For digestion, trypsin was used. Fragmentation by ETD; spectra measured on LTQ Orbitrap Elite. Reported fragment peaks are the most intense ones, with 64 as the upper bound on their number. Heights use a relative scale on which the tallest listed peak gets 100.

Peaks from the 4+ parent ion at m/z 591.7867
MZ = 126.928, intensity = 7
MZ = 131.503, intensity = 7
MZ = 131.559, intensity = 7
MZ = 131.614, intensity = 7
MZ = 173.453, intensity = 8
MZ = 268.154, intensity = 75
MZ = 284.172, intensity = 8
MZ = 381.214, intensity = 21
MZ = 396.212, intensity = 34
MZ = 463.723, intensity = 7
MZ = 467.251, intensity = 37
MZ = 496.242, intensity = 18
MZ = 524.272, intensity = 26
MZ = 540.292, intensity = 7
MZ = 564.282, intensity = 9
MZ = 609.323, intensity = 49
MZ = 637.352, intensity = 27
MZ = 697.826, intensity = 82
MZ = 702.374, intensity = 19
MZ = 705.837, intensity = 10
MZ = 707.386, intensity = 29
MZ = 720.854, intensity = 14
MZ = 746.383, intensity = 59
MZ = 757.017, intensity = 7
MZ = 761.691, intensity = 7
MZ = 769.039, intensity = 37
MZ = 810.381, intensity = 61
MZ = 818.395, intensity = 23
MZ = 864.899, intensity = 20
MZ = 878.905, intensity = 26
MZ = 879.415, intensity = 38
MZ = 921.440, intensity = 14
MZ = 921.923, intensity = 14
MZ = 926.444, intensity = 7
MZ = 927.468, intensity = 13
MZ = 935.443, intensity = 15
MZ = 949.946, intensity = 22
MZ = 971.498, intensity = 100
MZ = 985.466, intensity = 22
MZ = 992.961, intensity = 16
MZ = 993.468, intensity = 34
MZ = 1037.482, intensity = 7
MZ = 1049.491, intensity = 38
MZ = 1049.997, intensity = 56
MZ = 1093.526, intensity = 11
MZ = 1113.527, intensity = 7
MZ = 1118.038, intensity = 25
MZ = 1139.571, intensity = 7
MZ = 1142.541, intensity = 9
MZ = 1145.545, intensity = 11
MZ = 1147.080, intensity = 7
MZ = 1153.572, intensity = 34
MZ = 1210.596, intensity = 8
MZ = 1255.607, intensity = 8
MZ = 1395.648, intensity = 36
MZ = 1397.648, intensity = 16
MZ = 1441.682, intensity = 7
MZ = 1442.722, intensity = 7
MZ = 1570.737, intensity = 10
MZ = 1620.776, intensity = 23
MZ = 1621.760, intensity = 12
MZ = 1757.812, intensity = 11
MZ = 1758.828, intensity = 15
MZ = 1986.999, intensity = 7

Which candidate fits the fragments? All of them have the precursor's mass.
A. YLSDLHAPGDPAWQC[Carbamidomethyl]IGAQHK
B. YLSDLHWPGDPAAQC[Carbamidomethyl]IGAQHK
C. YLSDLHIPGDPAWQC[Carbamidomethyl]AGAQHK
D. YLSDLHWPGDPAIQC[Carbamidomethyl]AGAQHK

A, sequence YLSDLHAPGDPAWQC[Carbamidomethyl]IGAQHK.

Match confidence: very high, 99%
Identified fragments: 284.172 -> y2 | 540.292 -> y5 | 268.154 -> z2 | 396.212 -> z3 | 467.251 -> z4 | 524.272 -> z5 | 637.352 -> z6 | 697.826 -> z12++ | 810.381 -> z15++ | 878.905 -> z16++ | 935.443 -> z17++ | 992.961 -> z18++ | 381.214 -> c3 | 496.242 -> c4 | 609.323 -> c5 | 746.383 -> c6 | 971.498 -> c9 | 720.854 -> c13++ | 864.899 -> c15++ | 921.440 -> c16++ | 949.946 -> c17++ | 985.466 -> c18++ | 1049.491 -> c19++ | 1118.038 -> c20++ | 1395.648 -> z12+H | 1757.812 -> z16+H | 993.468 -> z18++ iso1 | 1049.997 -> c19++ iso1 | 1758.828 -> z16+H iso1